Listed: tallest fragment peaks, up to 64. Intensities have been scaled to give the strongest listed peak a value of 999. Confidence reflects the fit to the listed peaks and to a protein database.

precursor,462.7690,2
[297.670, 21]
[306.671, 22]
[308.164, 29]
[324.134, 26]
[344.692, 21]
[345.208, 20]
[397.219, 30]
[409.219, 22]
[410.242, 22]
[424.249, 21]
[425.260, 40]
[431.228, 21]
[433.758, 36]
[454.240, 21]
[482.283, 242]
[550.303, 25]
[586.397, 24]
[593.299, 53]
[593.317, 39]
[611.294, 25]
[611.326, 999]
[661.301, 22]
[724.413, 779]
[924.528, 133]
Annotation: 425.26 y3 | 482.28 y4 | 611.33 y5 | 724.41 y6 | 593.32 y5-H2O | 410.24 y7-H2O^2 | 924.53 precursor
Suggested sequence: SLIEGHLR, probability 98%
Mods: none
Chemical formula: C40H69N13O12
Calculated mass: 923.5189 Da
Mass error: +5.0 ppm
Share of listed intensity explained: 84%
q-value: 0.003
Neutral mass: 923.523 Da

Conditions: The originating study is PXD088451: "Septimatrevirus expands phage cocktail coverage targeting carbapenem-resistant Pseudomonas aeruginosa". Peptides were generated by digestion with trypsin. Measurements were performed with timsTOF HT as the instrument.